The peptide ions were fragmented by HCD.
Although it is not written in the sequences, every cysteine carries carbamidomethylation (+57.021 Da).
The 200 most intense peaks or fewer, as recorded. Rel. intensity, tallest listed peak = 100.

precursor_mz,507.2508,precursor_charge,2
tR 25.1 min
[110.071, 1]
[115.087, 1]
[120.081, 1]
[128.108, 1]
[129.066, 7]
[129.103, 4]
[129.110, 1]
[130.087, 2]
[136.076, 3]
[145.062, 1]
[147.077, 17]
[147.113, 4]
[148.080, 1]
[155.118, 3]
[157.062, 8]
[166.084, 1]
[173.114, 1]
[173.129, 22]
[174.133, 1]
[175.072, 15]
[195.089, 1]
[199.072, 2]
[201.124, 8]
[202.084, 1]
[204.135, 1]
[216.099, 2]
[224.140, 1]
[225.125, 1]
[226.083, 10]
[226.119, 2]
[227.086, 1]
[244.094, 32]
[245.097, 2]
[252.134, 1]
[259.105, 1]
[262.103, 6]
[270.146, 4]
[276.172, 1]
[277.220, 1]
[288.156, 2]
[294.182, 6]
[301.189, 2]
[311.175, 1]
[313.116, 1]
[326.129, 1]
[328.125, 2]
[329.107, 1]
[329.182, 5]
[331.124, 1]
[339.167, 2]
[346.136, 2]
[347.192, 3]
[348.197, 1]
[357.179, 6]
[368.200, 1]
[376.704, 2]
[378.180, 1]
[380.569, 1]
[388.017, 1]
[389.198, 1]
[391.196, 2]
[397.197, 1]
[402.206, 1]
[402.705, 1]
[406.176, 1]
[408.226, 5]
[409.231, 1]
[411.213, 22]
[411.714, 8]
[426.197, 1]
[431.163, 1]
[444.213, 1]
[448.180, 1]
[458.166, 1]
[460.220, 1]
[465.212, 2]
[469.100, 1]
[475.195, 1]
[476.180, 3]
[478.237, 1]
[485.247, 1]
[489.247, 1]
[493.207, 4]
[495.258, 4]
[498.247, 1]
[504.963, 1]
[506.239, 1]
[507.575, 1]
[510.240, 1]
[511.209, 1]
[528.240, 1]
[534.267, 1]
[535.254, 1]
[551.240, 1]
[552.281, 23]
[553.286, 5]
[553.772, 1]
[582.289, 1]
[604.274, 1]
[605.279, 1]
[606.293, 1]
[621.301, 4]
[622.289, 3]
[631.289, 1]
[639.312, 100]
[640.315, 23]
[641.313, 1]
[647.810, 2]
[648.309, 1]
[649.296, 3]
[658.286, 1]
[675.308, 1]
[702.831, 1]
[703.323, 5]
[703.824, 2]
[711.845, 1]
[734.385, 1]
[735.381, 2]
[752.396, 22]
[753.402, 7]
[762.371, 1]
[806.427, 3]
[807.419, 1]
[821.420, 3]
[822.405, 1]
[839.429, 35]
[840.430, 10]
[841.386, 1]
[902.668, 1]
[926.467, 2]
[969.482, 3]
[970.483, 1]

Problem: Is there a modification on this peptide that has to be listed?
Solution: Modifications to report: none.

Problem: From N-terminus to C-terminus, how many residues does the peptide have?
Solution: 10 residues in total.

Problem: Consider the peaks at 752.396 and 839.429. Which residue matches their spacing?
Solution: Observed 87.033, residue mass 87.032, matched to serine (S).

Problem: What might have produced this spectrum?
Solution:
1. SSSISGSNFK (secure)

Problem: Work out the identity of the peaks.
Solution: y6 639.312; y8 839.429; b3-H2O 244.094; y6 isotope 640.315; y5 552.281; internal SI-CO 173.129; y7 752.396; y8-H2O++ 411.213; a2 147.077; b2 175.072; y8 isotope 840.430; y8-H2O++ isotope 411.714; internal SI 201.124; b2-H2O 157.062; y7 isotope 753.402; b3 262.103; y2 294.182; b4-H2O 357.179; y3 408.226; y5 isotope 553.286; y4 495.258; y6-H2O 621.301; y1 147.113; internal SSI-H2O 270.146; y1-H2O 129.103; y6-NH3 622.289; y8-H2O 821.420; internal SGSN 346.136; internal SSI 288.156; y9 926.467; y3-NH3 391.196; y7++ 376.704; y1-NH3 130.087; b3-H2O isotope 245.097; y8-NH3 822.405; internal GSN 259.105; Imm-F 120.081; y5-NH3 535.254; y7-H2O 734.385; internal GSNF 406.176; y6 2nd isotope 641.313; precursor-H2O++ 498.247; b5-H2O 444.213; y5-H2O 534.267; internal SI-CO isotope 174.133; y2-H2O 276.172; y3 isotope 409.231; internal SN 202.084; internal SG 145.062; a2 isotope 148.080

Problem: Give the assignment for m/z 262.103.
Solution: m/z 262.103 is assigned as b3, that is, the first 3 residues (SSS), charge 1+.

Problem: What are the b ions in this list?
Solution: b2 and b3.

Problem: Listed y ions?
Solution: y1, y2, y3, y4, y5, y6, y7, y8 and y9.

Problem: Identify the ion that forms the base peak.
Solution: Ion y6 is the peak at m/z 639.312: the last 6 residues (SGSNFK), charge 1+.